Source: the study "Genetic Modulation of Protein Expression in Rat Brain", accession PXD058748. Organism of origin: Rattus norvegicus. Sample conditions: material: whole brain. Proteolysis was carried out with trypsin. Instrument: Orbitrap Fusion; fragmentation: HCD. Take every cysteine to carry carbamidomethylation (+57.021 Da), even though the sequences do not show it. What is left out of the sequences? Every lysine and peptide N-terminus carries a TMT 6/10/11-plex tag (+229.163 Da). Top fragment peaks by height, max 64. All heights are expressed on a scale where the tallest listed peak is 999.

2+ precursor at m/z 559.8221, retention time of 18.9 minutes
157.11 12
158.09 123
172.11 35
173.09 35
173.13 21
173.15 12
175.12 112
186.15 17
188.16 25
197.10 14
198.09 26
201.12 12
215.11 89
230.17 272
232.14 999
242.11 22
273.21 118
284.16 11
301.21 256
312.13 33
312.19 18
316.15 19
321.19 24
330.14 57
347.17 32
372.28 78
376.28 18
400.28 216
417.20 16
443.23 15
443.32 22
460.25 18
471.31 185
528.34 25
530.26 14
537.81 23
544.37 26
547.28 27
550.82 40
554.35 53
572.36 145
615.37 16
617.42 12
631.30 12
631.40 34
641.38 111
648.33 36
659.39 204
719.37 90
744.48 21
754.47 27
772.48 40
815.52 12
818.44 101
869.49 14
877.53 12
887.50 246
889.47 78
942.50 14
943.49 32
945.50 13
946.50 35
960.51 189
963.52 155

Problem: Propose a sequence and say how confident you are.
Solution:
#1 AVATSLDGR (0.99)

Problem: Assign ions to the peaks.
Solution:
- y1-H2O, 157.11
- y1-NH3, 158.09
- int(AT), 173.09
- int(SL-CO), 173.13
- y1, 175.12
- int(SL), 201.12
- y2-NH3, 215.11
- intact tag, 230.17
- y2, 232.14
- a1, 273.21
- b1, 301.21
- int(SLD), 316.15
- y3-NH3, 330.14
- y3, 347.17
- a2, 372.28
- b2, 400.28
- int(TSLD), 417.20
- y4-NH3, 443.23
- a3, 443.32
- y4, 460.25
- b3, 471.31
- y5-NH3, 530.26
- a4, 544.37
- y5, 547.28
- precursor-H2O^2, 550.82
- b4-H2O, 554.35
- b4, 572.36
- y6-NH3, 631.30
- a5, 631.40
- b5-H2O, 641.38
- y6, 648.33
- b5, 659.39
- y7, 719.37
- a6, 744.48
- b6-H2O, 754.47
- b6, 772.48
- y8, 818.44
- b7-H2O, 869.49
- b7, 887.50

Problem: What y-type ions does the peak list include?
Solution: y1, y2, y3, y4, y5, y6, y7 and y8.

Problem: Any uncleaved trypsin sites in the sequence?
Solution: None present.

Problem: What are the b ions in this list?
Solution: b1, b2, b3, b4, b5, b6 and b7.